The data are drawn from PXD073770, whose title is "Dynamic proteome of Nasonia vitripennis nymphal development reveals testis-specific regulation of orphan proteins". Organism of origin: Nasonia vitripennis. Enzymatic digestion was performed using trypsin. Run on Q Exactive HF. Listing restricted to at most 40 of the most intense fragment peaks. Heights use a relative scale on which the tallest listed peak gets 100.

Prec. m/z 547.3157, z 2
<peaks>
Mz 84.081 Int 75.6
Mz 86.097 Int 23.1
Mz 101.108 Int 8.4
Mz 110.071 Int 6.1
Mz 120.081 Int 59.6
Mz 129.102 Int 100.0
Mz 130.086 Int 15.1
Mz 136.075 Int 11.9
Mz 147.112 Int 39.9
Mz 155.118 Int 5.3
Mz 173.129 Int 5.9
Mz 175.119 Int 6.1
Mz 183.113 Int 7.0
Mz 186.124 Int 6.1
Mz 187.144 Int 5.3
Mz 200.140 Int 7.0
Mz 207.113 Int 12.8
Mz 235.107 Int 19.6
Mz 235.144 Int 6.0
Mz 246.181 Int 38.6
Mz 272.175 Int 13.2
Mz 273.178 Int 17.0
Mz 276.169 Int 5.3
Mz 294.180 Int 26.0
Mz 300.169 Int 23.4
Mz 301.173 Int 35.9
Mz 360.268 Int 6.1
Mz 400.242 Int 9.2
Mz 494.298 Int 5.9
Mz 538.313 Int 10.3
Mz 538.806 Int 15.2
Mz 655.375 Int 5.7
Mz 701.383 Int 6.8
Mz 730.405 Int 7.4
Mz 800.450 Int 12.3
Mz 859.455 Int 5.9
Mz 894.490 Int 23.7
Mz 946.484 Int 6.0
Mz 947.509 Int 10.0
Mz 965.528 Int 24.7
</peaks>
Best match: KAGTLETVFK
Certainty: 99%
Chemical formula: C50H84N12O15
Precursor mass error: -1.0 ppm
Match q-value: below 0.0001
Protein match: Lamin Dm0 (100122279, A0A7M7GAW3)
Observed mass: 1092.617 Da
Order taken from the database: G3-E6
Fragment assignments: 84.081: imm. K-17 | 86.097: imm. L/I | 101.108: a1 | 120.081: imm. F | 129.102: y1-18 | 130.086: y1-17 | 147.112: y1 | 183.113: b2-17 | 200.140: b2 | 276.169: y2-18 | 294.180: y2 | 494.298: y4 | 538.313: precursor-18(2+) | 538.806: precursor-17(2+) | 701.383: b7 | 800.450: b8 | 894.490: y8 | 947.509: b9 | 965.528: y9